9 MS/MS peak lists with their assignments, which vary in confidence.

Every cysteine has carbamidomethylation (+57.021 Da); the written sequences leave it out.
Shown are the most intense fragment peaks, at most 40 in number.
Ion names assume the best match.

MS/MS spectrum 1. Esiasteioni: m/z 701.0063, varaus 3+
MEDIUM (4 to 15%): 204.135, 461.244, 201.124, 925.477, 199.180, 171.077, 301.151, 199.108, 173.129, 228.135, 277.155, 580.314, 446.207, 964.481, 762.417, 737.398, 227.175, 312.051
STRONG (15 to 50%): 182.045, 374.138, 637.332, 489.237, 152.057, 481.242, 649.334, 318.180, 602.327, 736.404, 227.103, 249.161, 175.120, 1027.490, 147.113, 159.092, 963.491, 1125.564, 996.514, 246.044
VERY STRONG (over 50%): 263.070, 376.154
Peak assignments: 147.113: y1, 199.108: int(PE-CO), 199.180: int(II-CO), 204.135: y2, 227.103: int(PE), 227.175: int(II), 263.070: b2, 301.151: y3-NH3, 318.180: y3, 374.138: int(PEM(+15.99)), 376.154: b3, 461.244: a4, 481.242: y4, 489.237: b4, 580.314: y5, 602.327: b5, 637.332: y6, 736.404: y7, 737.398: y7 isotope, 963.491: y10-CH4SO, 964.481: y10-CH4SO isotope, 1027.490: y10
Best hit: DM(+15.99)IILPEM(+15.99)VGSM(+15.99)VGVYNGK
Posterior probability: 99%
Modifications: oxidation on M2, oxidation on M8 and oxidation on M12
Backbone bonds with an ion: 12 of 18

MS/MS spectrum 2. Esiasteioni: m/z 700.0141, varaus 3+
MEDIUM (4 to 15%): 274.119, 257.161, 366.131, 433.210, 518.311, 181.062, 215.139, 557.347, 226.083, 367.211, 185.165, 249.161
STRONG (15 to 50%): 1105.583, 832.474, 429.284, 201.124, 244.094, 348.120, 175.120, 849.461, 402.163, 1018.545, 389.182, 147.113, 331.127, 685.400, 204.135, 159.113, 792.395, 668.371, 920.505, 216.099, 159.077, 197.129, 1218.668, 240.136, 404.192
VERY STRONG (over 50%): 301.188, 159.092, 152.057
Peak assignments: 147.113: y1, 159.077: b2, 159.092: immonium W, 201.124: int(LS), 204.135: y2, 216.099: int(SQ), 244.094: int(QD), 257.161: int(QK), 274.119: int(SW), 301.188: y3, 331.127: int(SQD), 348.120: int(N(+0.98)SY-H2O), 366.131: int(N(+0.98)SY), 402.163: b4, 404.192: int(FQQ), 429.284: y4, 557.347: y5, 668.371: y6-NH3, 685.400: y6, 792.395: y13++, 832.474: y7, 1018.545: y8, 1105.583: y9, 1218.668: y10
Best hit: ASQDIN(+0.98)SYLSWFQQKPGK
Posterior probability: 98%
Modifications: deamidation on N6
Backbone bonds with an ion: 13 of 17

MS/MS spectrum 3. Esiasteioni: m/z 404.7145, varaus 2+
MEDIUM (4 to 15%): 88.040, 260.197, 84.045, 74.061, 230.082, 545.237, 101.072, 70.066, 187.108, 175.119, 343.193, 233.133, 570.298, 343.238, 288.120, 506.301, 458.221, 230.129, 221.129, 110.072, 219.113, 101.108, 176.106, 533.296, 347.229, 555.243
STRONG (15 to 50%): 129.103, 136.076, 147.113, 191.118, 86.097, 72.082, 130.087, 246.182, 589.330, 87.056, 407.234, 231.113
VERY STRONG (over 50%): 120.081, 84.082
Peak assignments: 84.082: immonium K-NH3, 86.097: immonium L/I, 101.108: immonium K, 120.081: immonium F, 129.103: y1-H2O, 130.087: y1-NH3, 147.113: y1, 191.118: a2, 219.113: b2, 230.129: y4-NH3++, 260.197: y2, 347.229: y3, 533.296: y5
Best hit: AFGGQ(+0.98)SLK
Posterior probability: 99%
Modifications: deamidation on Q5
Backbone bonds with an ion: 5 of 7

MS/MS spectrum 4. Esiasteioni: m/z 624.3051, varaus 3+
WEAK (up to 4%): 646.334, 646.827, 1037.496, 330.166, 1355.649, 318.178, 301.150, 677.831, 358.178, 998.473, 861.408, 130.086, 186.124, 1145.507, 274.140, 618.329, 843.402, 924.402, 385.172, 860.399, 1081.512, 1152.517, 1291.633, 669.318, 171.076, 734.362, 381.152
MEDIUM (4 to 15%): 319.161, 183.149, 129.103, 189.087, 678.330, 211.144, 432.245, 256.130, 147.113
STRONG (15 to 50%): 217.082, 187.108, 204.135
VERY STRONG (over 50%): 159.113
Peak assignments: 129.103: y1-H2O, 130.086: y1-NH3, 147.113: y1, 159.113: a2, 183.149: int(LP-CO), 186.124: y2-H2O, 187.108: b2, 189.087: int(SE-CO), 204.135: y2, 211.144: int(LP), 217.082: int(SE), 256.130: b3-H2O, 274.140: b3, 301.150: y5-NH3++, 319.161: y3, 330.166: int(SEL), 358.178: y6-H2O++, 381.152: int(HQD), 385.172: b4-H2O, 432.245: y4, 618.329: y5, 646.334: y11-CH4SO++, 646.827: y11-CH4SO++ isotope, 669.318: y11-H2O++, 678.330: y11++, 843.402: y7-H2O, 861.408: y7, 998.473: y8, 1081.512: y9-CH4SO, 1145.507: y9, 1291.633: y11-CH4SO, 1355.649: y11
Best hit: SVSELPIM(+15.99)HQDWLN(+0.98)GK
Posterior probability: 99%
Modifications: oxidation on M8 and deamidation on N14
Backbone bonds with an ion: 11 of 15

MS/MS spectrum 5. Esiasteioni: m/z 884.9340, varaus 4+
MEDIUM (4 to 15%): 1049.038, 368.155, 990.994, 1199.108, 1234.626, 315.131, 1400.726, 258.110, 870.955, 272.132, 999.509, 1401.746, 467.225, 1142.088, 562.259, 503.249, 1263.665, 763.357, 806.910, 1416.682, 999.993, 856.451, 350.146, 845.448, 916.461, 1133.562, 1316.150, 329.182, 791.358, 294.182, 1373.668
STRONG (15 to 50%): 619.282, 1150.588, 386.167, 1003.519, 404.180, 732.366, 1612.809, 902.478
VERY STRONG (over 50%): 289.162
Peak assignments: 258.110: b3-H2O, 272.132: y2-NH3, 289.162: y2, 315.131: b4-H2O, 329.182: int(TGAV), 350.146: int(PDH), 386.167: b5-H2O, 404.180: b5, 503.249: b6, 562.259: y5, 619.282: y6, 732.366: y7, 806.910: y15++, 845.448: y8, 870.955: y16++, 902.478: y9, 990.994: y18-NH3++, 999.509: y18++, 1003.519: y10, 1049.038: y19++, 1133.562: y11-NH3, 1142.088: y20++, 1150.588: y11, 1199.108: y21++, 1234.626: y22++, 1263.665: y12, 1316.150: y23++, 1400.726: y13, 1401.746: y13 isotope, 1416.682: y25++, 1612.809: y15
Best hit: SSTGAVTTSNYANWVQQ(+0.98)KPDHLFTGLIGGTN(+0.98)NR
Posterior probability: 50%
Alternative assignments: SSTGAVTTSNYANWVQ(+0.98)QKPDHLFTGLIGGTN(+0.98)NR, 45%

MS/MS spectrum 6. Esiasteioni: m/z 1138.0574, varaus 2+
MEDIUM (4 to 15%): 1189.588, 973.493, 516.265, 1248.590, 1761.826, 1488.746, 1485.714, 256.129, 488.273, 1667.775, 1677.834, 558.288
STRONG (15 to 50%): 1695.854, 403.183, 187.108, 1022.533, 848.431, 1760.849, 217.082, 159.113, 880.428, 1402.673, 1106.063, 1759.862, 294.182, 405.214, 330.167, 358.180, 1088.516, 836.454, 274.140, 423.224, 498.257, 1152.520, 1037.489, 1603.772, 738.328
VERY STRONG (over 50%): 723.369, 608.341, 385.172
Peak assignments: 159.113: a2, 187.108: b2, 217.082: int(SE), 256.129: b3-H2O, 274.140: b3, 294.182: y2, 330.167: int(SEL), 358.180: int(PIM(+15.99)), 385.172: b4-H2O, 403.183: b4, 405.214: y3-H2O, 423.224: y3, 488.273: a5, 498.257: b5-H2O, 516.265: b5, 608.341: y5, 723.369: y6, 738.328: int(PIM(+15.99)HQD), 836.454: y7, 848.431: y14-CH4SO++, 880.428: y14++, 1022.533: y8, 1106.063: precursor-CH4SO++, 1189.588: b11-CH4SO, 1248.590: y10-NH3, 1402.673: y11, 1485.714: y12-CH4SO, 1488.746: b13-CH4SO, 1603.772: b14-CH4SO, 1667.775: b14, 1695.854: y14-CH4SO, 1759.862: y14, 1760.849: y14 isotope, 1761.826: y14 2nd isotope
Best hit: SVSELPIM(+15.99)HQDWLN(+0.98)GKEFK
Posterior probability: 99%
Modifications: oxidation on M8 and deamidation on N14
Backbone bonds with an ion: 11 of 18

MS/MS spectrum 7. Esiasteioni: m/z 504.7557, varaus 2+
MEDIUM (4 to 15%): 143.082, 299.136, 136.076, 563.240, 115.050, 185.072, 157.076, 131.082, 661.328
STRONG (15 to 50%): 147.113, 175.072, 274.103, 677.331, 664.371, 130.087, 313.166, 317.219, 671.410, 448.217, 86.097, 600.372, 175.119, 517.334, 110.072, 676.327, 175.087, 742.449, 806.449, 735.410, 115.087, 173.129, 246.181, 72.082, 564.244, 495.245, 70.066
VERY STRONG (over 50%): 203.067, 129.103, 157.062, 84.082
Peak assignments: 72.082: immonium V, 84.082: immonium K-NH3, 129.103: y1-H2O, 130.087: y1-NH3, 147.113: y1, 175.072: a2, 203.067: b2, 246.181: y2, 274.103: b3, 317.219: y3, 517.334: y5, 600.372: y6-CH4SO, 664.371: y6, 671.410: y7-CH4SO, 735.410: y7, 742.449: y8-CH4SO, 806.449: y8
Best hit: SDAAM(+15.99)TVAVK
Posterior probability: 99%
Modifications: oxidation on M5
Backbone bonds with an ion: 7 of 9

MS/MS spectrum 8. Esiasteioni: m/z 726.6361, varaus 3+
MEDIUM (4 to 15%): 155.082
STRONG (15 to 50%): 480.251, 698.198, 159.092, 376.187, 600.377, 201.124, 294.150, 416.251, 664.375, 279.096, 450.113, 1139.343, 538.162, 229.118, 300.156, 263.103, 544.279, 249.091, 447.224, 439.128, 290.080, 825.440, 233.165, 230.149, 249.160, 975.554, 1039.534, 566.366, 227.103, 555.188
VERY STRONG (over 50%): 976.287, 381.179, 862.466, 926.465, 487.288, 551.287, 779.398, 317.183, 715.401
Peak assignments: 201.124: int(DI-CO), 229.118: int(DI), 230.149: y2-CH4SO, 249.091: b2, 263.103: int(FD), 279.096: int(YD), 290.080: int(CE), 294.150: y2, 300.156: int(DIA), 317.183: y3-CH4SO, 376.187: int(LFD), 381.179: y3, 416.251: y4-CH4SO, 439.128: int(CYD), 447.224: int(FDIA), 450.113: int(CEC), 480.251: y4, 487.288: y5-CH4SO, 538.162: b4, 551.287: y5, 600.377: y6-CH4SO, 664.375: y6, 698.198: b5, 715.401: y7-CH4SO, 779.398: y7, 862.466: y8-CH4SO, 926.465: y8, 975.554: y9-CH4SO, 976.287: b7, 1039.534: y9, 1139.343: b8
Best hit: TM(+15.99)CECYDYLFDIAVSM(+15.99)K
Posterior probability: 99%
Modifications: oxidation on M2 and oxidation on M16
Backbone bonds with an ion: 12 of 16

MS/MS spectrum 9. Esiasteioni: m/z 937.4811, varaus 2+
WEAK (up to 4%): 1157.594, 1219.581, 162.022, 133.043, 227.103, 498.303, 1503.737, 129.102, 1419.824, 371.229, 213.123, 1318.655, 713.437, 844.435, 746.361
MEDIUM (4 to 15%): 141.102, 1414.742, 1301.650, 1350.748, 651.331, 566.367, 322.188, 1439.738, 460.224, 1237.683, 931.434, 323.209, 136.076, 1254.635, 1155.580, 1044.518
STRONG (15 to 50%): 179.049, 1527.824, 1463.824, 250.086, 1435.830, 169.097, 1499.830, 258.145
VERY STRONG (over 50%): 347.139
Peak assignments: 133.043: immonium C(cam), 141.102: int(PA-CO), 169.097: int(PA), 179.049: y1, 250.086: y2, 258.145: b3, 347.139: y3, 371.229: b4, 460.224: y4, 498.303: int(RDII), 651.331: b12++, 844.435: y7, 1155.580: y10-CH4SO, 1219.581: y10, 1301.650: b12, 1318.655: y11, 1350.748: b13-CH4SO, 1414.742: b13, 1439.738: y13-CH4SO, 1463.824: b14-CH4SO, 1499.830: a14, 1503.737: y13, 1527.824: b14
Best hit: SGLLGQVM(+15.99)LDRDIIPAC
Posterior probability: 99%
Modifications: oxidation on M8
Backbone bonds with an ion: 10 of 16

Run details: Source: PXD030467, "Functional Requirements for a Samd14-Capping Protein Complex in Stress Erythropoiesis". Acquisition instrument: Q Exactive.